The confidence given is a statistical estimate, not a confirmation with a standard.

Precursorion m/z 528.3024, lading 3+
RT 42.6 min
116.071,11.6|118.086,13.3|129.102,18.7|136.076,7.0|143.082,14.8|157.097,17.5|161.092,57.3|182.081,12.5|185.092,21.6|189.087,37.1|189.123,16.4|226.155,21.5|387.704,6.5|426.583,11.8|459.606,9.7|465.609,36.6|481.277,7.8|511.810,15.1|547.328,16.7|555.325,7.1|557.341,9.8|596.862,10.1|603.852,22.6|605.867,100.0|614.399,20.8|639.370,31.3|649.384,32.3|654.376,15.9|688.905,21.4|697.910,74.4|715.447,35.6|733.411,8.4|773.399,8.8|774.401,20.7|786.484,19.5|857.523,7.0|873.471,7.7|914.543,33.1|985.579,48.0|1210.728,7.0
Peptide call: TSPSPKAGAATGRIVAV
Conf.: 99%
Could also be: none
Modifications: none
Chemical formula: C68H119N21O22
Calculated monoisotopic mass: 1581.8839 Da
Precursor error: +1.0 ppm
Matched intensity: 75%
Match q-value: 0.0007
Order not fixed by the main ion series: T1-S2, G12-V15
Assignments: 118.086 is y1 | 143.082 is int AA | 157.097 is int SP-CO | 161.092 is a2 | 185.092 is int SP | 189.087 is b2 | 189.123 is y2 | 226.155 is int PK | 465.609 is y15+++ | 481.277 is int PSPKA | 557.341 is y12++ | 596.862 is y13-H2O++ | 605.867 is y13++ | 614.399 is y6 | 649.384 is y14++ | 688.905 is y15-H2O++ | 697.910 is y15++ | 715.447 is y7 | 733.411 is b16++ | 786.484 is y8 | 857.523 is y9 | 914.543 is y10 | 985.579 is y11 | 1210.728 is y13

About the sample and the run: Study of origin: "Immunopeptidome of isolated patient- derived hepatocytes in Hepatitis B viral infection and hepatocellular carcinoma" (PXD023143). Taxon: Homo sapiens. Sample conditions: extract: HLA-I bound peptides (immunoprecipitation). No protease was used to prepare these peptides. For these measurements the instrument was Orbitrap Fusion Lumos and fragmentation was done by HCD.